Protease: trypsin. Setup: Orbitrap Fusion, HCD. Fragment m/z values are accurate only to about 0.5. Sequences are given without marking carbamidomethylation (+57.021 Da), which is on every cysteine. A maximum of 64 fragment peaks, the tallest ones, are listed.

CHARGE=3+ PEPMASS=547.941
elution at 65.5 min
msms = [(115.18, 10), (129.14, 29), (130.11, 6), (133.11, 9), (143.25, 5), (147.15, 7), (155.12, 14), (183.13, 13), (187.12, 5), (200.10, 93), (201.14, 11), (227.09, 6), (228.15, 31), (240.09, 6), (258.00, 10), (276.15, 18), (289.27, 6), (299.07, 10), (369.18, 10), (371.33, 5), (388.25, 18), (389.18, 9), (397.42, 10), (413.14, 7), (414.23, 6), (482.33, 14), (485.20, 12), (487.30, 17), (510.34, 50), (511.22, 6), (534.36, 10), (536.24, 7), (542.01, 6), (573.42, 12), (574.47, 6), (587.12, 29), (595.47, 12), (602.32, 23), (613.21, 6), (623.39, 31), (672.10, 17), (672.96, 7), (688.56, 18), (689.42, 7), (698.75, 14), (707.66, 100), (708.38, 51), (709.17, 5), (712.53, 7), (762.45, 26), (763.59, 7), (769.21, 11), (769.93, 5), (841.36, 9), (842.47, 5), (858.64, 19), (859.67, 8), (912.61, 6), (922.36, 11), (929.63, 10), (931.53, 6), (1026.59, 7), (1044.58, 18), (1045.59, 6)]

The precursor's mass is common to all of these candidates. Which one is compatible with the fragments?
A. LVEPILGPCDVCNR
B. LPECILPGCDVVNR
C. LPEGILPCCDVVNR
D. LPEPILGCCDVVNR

Candidate C. Per candidate, the matched b and y ions number 2 for A, 6 for B, 9 for C and 6 for D.

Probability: 99%
Fragment ions: a2 = 183.13, y2 = 289.27, a4 = 369.18, y3 = 388.25, a5 = 482.33, y4 = 487.30, b5 or y8^2 = 510.34, precursor-H2O^3 = 542.01, y5 = 602.32, b6 or y10^2 = 623.39, y6 = 762.45, y6 iso1 = 763.59, y7 = 922.36